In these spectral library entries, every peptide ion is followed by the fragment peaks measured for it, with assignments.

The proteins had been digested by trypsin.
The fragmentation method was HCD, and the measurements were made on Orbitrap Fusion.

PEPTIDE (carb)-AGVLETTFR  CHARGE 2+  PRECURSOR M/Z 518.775
120.0809 274 immonium F
127.0865 109
129.0655 51
129.1023 195 internal GV-CO
130.0650 63
130.0860 59
136.0758 185
143.1176 62
147.1127 97
149.0449 216
157.0970 40 internal GV
157.1335 61
158.0922 35 y1-NH3
159.0915 38
167.0554 117
172.0715 230 b2
173.0918 44
173.1283 49
173.3888 79
175.1191 153 y1
183.1488 32
185.1281 50
185.1648 77 internal VL-CO
197.1280 38
198.0871 35
199.1800 34
200.1395 74
201.1233 54
213.1600 44 internal VL
215.1138 41
215.1389 71 internal LE-CO
221.0844 42
223.0636 71
228.1349 93
233.1643 41
239.0950 42
243.1330 48 internal LE
243.1453 304 a3
244.1647 33
249.1227 35 internal TF
251.0675 32
271.1397 362 b3
281.0509 251
299.0614 999
305.1605 40 y2-NH3
322.1881 41 y2
341.0177 31
344.9755 200
359.0276 157
384.2238 41 b4
415.0365 299
423.2360 60 y3
462.2553 34
466.2385 32
524.2823 300 y4
609.3224 61
635.3146 66 y5-H2O
653.3253 463 y5
708.3932 37
722.3806 31
766.4086 959 y6
808.3844 61
821.4802 97
922.4983 186 y8
Probability correct: 0.85

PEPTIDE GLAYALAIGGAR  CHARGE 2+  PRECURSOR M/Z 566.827
120.0807 57
129.1023 44
130.0864 24
136.0758 224 immonium Y
143.1181 24 a2
147.1131 30
157.1336 666
157.1411 31
171.1492 31
173.1285 36
173.3852 30
175.1185 86 y1
185.1284 803
199.1807 53
201.1232 49
207.1127 229
211.1439 59
213.1595 31
221.0919 24
227.1750 26
234.1443 24
235.1073 64
242.1497 59 b3
256.1654 394 internal ALA
258.1447 24
292.1288 83
303.1762 34 y3
313.1872 32
324.2276 28
334.1754 37
343.1722 35 y4-NH3
360.1985 269 y4
366.8055 23
377.2184 68 a4
388.2300 24
391.2318 34
405.2130 46 b4
410.2091 52
431.2289 30
448.2553 61 a5
466.7505 39
473.2815 292 y5
476.2510 60 b5
497.3064 25
544.3195 481 y6
561.3391 41
592.7986 26
619.3399 30
627.2559 28
628.3149 62
657.4002 167 y7
660.3716 27 b7
699.5864 24
701.8497 39
714.4247 999
755.4410 31 b8-H2O
819.4099 40
820.4064 44
877.4877 587
898.4072 23
905.4792 36
948.5251 561
949.4228 30
1020.4817 46
Probability correct: 0.99

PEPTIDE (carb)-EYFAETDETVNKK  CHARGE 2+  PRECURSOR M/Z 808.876
120.0806 250 immonium F
126.0551 150
129.1022 360 y1-H2O
136.0756 733 immonium Y
138.0548 297
145.0607 119 a1
147.1124 205 y1
164.0701 131
171.1124 129
173.0556 500 b1
173.3846 170
175.1189 196
182.0813 184
186.0873 114
204.0866 137
204.1339 129
226.1184 367
228.1342 145
243.1085 147
243.1453 143 internal NK
283.1431 286
336.1186 999 b2
380.1931 141
385.4773 112
389.2505 144 y3
422.1707 132
483.1880 490 b3
554.2234 196 b4
557.5790 127
566.3319 153
567.7841 181 y10++
636.8421 210
639.6008 125
641.3175 291 y11++
684.8358 127
707.8411 111
716.3365 124
718.4097 165 y6
722.8483 213 y12++
736.9050 131
776.4064 137
786.4173 254
786.7521 138
787.8738 120
800.3690 145 precursor-NH3++
828.8595 120
833.4352 249 y7
885.1322 134
934.4789 453 y8
951.0075 118
969.4591 330
1008.5325 113
1010.1620 115
1063.5205 593 y9
1071.5237 111
1134.5651 829 y10
1135.4355 117
1155.3669 112
1237.6355 133
1281.6331 148 y11
1282.6169 170
1301.6302 140
1390.6637 110
1444.7142 132
Probability correct: 0.90